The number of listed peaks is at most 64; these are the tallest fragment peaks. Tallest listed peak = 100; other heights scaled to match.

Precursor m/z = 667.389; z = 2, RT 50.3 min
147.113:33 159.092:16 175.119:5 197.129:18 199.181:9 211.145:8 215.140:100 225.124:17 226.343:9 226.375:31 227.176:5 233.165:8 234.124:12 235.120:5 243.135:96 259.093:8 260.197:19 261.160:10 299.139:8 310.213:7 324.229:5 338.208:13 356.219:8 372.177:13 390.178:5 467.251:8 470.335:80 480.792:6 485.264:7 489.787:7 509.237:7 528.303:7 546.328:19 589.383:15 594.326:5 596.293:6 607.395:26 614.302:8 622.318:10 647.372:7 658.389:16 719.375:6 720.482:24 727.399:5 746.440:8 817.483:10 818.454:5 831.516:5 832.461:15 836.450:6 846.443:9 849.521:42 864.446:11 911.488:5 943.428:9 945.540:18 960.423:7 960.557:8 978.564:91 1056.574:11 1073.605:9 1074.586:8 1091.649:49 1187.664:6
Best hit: ELIEELHPIIK
Posterior probability: 0.99
Modified residues: none
Elemental formula: C62H104N14O18
Matched intensity: 74%
Bonds covered: 8 of 10
From protein: Protein furry homolog-like (FRYL, O94915)
Location: 950-960
Species: Homo sapiens
Measured neutral mass: 1332.763 Da
Stretches of unproven order: E1-L2, P8-I9
Explained peaks: 147.113 is y1, 199.181 is LI-CO internal, 211.145 is PI internal, 215.140 is a2, 225.124 is b2-H2O, 227.176 is LI internal, 235.120 is HP internal, 243.135 is b2, 259.093 is EE internal, 260.197 is y2, 324.229 is PII internal, 338.208 is b3-H2O, 356.219 is b3, 372.177 is IEE internal, 467.251 is b4-H2O, 470.335 is y4, 485.264 is b4, 489.787 is y8++, 509.237 is EELH internal, 546.328 is y9++, 596.293 is b5-H2O, 607.395 is y5, 614.302 is b5, 658.389 is prec-H2O++, 720.482 is y6, 831.516 is y7-H2O, 836.450 is a7, 846.443 is b7-H2O, 849.521 is y7, 864.446 is b7, 960.557 is y8-H2O, 978.564 is y8, 1056.574 is b9-H2O, 1074.586 is b9, 1091.649 is y9, 1187.664 is b10

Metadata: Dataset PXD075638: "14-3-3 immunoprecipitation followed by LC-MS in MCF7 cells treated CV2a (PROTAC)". Taxonomy: Homo sapiens. Experimental condition: strain: MCF7; material: cells; extract: pan-14-3-3 immunoprecipitation. The proteins were cleaved with trypsin. Run on Orbitrap Exploris 480, fragmented with HCD.